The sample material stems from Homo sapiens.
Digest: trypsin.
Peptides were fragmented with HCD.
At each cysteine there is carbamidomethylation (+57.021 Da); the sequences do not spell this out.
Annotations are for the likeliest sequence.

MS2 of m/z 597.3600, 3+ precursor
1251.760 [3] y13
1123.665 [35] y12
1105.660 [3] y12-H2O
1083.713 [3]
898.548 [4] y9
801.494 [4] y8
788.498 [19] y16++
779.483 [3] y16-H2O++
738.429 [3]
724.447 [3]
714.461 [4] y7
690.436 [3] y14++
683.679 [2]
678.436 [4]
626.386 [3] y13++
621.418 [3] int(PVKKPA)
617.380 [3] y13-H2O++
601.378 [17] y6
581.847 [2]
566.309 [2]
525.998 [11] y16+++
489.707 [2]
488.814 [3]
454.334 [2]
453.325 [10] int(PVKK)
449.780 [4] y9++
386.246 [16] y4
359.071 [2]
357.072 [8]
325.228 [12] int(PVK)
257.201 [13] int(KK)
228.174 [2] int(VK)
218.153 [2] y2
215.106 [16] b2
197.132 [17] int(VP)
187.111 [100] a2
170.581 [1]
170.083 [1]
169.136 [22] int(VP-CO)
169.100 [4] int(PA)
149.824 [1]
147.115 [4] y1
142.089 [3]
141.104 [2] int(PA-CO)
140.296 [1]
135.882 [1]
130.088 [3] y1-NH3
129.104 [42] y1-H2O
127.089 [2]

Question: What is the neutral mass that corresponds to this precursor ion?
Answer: It comes to 1789.058 Da, via (m/z − 1.00728) × 3.

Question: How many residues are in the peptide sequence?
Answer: The peptide has 18 residues.

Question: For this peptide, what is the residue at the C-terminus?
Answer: Lysine, written K.

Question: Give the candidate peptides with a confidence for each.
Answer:
* DVPVKKPAGPSISKPAAK | almost certain